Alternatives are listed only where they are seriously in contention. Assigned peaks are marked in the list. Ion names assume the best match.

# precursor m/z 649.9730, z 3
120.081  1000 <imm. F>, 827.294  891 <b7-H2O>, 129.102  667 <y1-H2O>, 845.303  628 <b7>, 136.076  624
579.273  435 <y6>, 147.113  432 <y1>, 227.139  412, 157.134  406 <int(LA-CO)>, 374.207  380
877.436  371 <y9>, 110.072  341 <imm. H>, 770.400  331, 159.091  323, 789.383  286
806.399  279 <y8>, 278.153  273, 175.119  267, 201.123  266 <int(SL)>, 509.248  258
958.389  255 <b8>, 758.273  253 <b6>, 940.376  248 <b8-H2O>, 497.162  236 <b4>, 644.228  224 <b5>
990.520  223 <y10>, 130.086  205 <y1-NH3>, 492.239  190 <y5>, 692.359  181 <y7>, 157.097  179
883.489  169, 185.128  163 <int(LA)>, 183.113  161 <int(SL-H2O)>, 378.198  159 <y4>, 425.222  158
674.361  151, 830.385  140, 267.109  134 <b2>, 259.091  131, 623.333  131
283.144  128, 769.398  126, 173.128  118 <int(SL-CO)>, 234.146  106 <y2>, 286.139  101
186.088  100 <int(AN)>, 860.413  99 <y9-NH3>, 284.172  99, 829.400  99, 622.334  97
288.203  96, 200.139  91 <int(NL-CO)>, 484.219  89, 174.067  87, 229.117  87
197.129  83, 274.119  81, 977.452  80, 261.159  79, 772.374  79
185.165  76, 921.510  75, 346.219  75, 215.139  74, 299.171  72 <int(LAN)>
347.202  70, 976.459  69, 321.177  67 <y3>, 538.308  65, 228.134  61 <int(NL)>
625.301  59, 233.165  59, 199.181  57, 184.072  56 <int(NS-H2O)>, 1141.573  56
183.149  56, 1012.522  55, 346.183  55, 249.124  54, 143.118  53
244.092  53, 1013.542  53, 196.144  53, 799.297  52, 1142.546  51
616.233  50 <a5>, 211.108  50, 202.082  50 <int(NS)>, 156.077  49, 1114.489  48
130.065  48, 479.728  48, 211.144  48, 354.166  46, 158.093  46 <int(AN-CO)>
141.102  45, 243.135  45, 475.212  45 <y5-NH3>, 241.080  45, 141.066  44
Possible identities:
1) HEDDFNSLLANLSNGSSK, confident
Modifications: none
Formula: C81H126N24O32
Mass error: +0.1 ppm
Explained intensity: 56%
Bonds covered: 15 of 17
Neutral mass: 1946.897 Da
Stretches of unproven order: H1-E2

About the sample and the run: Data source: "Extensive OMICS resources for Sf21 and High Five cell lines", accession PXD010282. Species in the dataset: Spodoptera frugiperda and Trichoplusia ni. Sample details: strain: Sf21; material: cells; extract: tryptic peptides, high pH reversed-phase prefractionated; method: MaxQuant Andromeda peak list, HCD FTMS. Proteins were cut into peptides with trypsin. Fragment m/z values are singly charged equivalents where a charge could be assigned, and as recorded otherwise.